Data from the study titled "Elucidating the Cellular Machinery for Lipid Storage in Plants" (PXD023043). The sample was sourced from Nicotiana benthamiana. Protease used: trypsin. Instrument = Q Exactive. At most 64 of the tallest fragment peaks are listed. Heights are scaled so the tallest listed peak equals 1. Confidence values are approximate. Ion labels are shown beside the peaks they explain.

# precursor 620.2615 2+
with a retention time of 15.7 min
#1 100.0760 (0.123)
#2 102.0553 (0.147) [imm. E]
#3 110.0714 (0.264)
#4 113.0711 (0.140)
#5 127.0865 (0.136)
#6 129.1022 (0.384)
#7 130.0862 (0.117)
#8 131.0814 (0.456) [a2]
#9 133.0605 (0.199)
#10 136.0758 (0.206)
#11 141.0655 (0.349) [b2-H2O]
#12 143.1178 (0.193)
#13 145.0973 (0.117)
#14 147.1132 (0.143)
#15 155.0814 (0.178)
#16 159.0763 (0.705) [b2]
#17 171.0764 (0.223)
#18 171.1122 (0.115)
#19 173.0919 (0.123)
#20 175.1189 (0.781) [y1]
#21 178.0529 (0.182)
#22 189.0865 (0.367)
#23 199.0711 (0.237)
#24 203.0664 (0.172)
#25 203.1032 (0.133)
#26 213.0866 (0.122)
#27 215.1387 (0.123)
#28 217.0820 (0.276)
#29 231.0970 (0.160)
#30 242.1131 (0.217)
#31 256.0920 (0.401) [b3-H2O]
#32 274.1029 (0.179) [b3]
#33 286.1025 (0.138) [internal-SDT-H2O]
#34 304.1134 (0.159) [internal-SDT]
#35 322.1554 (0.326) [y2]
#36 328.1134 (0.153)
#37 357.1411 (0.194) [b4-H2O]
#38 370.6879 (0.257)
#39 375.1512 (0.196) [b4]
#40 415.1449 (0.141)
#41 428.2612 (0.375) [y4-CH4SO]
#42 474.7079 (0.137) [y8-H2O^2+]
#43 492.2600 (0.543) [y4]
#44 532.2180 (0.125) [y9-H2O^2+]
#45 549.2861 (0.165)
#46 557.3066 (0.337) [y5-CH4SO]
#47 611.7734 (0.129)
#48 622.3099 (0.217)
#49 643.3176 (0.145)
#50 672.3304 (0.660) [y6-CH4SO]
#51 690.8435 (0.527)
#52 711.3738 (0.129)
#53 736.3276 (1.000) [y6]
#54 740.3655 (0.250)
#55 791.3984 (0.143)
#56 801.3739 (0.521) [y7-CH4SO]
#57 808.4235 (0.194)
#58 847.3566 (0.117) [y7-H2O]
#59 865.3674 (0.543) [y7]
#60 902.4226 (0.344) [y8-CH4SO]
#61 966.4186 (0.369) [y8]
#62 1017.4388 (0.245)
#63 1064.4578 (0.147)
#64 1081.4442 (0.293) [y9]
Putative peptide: ASDTEDEGIM(+15.99)R
Match confidence: near certain
Elemental formula: C47H78N14O23S; Calculated monoisotopic mass: 1238.5085 Da; Bonds covered: 7 of 10; Precursor neutral mass: 1238.508 Da; Residues whose order the peaks leave open: A1-S2, D6-E7, G8-I9